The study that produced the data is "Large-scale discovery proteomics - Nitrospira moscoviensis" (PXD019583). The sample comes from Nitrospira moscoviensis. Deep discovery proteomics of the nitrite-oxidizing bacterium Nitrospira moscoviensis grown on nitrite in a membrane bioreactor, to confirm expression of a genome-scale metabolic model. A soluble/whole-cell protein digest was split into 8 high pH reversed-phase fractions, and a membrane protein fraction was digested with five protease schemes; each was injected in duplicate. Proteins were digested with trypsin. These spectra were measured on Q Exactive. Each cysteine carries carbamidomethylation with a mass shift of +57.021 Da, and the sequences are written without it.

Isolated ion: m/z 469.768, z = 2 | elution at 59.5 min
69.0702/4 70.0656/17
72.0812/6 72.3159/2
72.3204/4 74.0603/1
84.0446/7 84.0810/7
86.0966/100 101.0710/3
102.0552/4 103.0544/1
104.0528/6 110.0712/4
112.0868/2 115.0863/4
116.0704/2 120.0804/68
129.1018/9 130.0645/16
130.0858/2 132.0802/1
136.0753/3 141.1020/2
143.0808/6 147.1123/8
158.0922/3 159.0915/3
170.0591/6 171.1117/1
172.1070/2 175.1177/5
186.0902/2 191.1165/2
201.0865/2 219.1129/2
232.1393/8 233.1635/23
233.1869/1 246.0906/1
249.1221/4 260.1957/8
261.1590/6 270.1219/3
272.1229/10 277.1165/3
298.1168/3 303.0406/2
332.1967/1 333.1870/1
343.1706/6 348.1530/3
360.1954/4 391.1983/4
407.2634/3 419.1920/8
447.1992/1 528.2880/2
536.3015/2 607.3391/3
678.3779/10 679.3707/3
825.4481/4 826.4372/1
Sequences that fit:
  IFAAEFIK [near certain]
Backbone bonds with an ion: 7 of 7
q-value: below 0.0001
Protein's organism: Nitrospira moscoviensis
Residues whose order the peaks leave open: none
What each peak is: imm L/I 86.10, imm F 120.08, a2 233.16, y6 678.38, AAE internal 272.12, y1-H2O 129.10, FAAE internal 419.19, y2 260.20, y1 147.11, imm K-NH3 84.08, imm E-H2O 84.04, AA internal 143.08, b2 261.16, AA-CO internal 115.09, EF-CO internal 249.12, y7 825.45, imm E 102.06, y3 407.26, EF internal 277.12, AEF internal 348.15, y5 607.34, AE internal 201.09, FA-CO internal 191.12, y1-NH3 130.09, FA internal 219.11, y4 536.30, b3 332.20